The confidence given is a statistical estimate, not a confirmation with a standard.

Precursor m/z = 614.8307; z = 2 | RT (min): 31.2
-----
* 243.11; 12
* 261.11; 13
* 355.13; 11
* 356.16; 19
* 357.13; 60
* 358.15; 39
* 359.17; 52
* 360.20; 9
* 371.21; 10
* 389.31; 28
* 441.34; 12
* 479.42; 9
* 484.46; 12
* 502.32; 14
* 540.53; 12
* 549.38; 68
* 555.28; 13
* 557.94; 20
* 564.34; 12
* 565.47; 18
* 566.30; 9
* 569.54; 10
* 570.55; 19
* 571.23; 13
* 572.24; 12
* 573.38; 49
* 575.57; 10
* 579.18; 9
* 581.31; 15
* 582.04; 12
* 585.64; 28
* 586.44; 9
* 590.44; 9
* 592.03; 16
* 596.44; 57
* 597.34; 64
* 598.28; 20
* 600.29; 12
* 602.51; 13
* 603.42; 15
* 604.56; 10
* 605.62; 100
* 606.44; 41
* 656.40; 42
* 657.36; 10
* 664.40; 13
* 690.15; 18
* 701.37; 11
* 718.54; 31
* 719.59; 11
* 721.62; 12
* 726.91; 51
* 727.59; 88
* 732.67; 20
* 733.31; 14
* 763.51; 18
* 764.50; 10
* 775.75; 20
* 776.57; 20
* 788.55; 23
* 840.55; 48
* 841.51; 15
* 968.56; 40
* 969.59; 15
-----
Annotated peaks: y2 261.11 | y3 389.31 | b4 441.34 | y4 502.32 | y5 573.38 | precursor-H2O++ 605.62 | b6 656.40 | b6 iso1 657.36 | y6 701.37 | b7 727.59 | y7 788.55 | b8 840.55 | b8 iso1 841.51 | b9 968.56 | b9 iso1 969.59
Best match: LAQQSQALQEL
ID confidence: firm, 99%
Not ruled out: none in contention
Modified residues: none | Chemical formula: C52H89N15O19 | Theoretical neutral mass: 1227.6459 Da | Precursor mass error: +0.8 ppm | Matched intensity: 33% | Backbone bonds with an ion: 6 of 10 | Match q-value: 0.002 | Source protein: E3 ubiquitin-protein ligase TRIM21 (TRIM21, P19474) | Protein's organism: Homo sapiens | Cleavage: one end was not made by the enzyme

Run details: Organism of origin: Homo sapiens. Proteolysis: trypsin. Spectra were acquired by CID fragmentation; the instrument was LTQ Orbitrap Velos. Fragments were measured at unit resolution, so match them within 0.5 m/z.